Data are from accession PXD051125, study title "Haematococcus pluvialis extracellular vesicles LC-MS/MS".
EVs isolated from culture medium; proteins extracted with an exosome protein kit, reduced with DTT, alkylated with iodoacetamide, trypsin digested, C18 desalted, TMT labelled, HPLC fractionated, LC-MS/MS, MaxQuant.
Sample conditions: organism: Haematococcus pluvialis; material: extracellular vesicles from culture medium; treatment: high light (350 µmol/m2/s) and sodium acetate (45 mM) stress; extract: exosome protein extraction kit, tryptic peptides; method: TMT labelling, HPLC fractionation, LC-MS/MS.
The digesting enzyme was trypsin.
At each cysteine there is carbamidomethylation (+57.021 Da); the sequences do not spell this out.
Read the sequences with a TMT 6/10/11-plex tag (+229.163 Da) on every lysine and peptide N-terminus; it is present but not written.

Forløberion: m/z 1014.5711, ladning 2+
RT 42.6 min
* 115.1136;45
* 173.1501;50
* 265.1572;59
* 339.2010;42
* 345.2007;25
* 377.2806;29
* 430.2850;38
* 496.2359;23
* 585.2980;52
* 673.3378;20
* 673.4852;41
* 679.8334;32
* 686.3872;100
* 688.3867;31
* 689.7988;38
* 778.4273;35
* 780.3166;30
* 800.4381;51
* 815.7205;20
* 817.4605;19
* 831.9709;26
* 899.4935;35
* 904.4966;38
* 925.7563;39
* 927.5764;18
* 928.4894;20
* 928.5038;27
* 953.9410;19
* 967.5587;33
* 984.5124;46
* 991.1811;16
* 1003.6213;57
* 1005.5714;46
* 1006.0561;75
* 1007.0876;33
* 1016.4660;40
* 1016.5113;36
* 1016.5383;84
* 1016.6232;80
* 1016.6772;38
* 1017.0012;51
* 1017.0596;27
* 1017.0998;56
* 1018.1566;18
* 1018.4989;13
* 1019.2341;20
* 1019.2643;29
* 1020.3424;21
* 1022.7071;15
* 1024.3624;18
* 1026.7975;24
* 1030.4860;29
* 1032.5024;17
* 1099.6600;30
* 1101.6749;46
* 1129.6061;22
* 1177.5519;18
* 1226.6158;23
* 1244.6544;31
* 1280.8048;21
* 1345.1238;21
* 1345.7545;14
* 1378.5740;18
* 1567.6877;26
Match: DILDNQPSNELALK
Estimated probability: 0.90
Modified residues: only the fixed ones | Matched intensity: 19% | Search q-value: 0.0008 | Precursor neutral mass: 2027.128 Da | Order not shown by the fragments: I2-D4, P7-N9, L11-K14
What each peak is: b1 345.2007; a2 430.2850; y4 673.4852; b4 686.3872; b5 800.4381; b6 928.4894; prec-H2O++ 1005.5714; prec-NH3++ 1006.0561; b9 1226.6158